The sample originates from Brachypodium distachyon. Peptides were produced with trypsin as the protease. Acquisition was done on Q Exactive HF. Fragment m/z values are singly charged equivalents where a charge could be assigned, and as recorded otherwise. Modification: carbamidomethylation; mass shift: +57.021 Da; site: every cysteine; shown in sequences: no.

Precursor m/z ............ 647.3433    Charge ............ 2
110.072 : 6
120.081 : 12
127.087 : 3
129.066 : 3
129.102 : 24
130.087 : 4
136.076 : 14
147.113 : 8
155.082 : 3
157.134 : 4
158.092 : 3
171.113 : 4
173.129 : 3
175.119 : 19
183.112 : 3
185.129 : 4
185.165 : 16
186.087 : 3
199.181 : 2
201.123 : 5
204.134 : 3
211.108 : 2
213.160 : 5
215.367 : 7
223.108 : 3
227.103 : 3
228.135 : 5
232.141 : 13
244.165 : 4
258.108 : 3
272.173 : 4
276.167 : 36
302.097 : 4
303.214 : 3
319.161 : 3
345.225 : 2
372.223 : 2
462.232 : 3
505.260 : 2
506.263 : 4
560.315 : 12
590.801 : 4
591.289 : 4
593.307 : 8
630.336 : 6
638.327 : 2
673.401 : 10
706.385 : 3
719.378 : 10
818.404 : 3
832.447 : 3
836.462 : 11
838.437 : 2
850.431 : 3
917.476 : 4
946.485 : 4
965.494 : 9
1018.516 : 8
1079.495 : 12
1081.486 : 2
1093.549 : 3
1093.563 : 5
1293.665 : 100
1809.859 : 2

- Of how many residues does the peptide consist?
  12 residues long.

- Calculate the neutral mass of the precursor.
  Neutral mass = 2 × (m/z − 1.00728) = 1292.672 Da.

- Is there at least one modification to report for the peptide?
  No.

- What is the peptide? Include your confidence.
  1) ISFGGLKEADTR (prob. 0.99)

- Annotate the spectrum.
  - 276.167: y(2)
- 175.119: y(1)
- 120.081: imm(F)
- 719.378: y(6)
- 1018.516: b(10)
- 1093.563: y(10)
- 201.123: b(2)
- 228.135: internal-GGL
- 946.485: y(9)
- 590.801: y(11)²⁺
- 173.129: a(2)
- 832.447: b(8)
- 462.232: b(5)
- 183.112: b(2)-H2O
- 158.092: y(1)-NH3